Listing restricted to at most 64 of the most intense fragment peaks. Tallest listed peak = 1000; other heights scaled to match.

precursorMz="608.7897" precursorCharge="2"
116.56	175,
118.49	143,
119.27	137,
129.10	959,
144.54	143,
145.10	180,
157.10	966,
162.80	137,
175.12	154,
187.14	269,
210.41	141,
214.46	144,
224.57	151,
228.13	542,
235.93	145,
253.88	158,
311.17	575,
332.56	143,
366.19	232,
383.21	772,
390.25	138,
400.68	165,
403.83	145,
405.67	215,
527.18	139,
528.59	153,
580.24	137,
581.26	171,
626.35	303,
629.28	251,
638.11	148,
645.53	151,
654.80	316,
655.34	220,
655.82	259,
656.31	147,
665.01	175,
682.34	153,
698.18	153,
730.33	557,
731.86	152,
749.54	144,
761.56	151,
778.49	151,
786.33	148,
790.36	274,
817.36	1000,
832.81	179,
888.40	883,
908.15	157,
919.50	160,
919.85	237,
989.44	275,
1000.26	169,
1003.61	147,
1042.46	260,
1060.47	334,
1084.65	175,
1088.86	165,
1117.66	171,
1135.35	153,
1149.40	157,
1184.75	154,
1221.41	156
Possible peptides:
- [+43.0058]-LATASTMDHAR, 0.99
Modified residues: carbamylation on the N-terminus; Matched intensity: 46%; Species: Homo sapiens
Fragment ions: 129.10 a1 | 157.10 b1 | 175.12 y1 | 228.13 b2 | 311.17 b3-H2O | 366.19 y3-NH3 | 383.21 y3 | 629.28 y5 | 730.33 y6 | 817.36 y7 | 888.40 y8 | 989.44 y9 | 1042.46 b10

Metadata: The sample comes from Homo sapiens. Sample details: clinical group: histologically normal; time: adult; material: spinal cord; extract: basic reversed-phase peptide fractionation; method: basic reversed-phase fractionation, LTQ Orbitrap Elite; fraction: 24. Fragmentation used: HCD.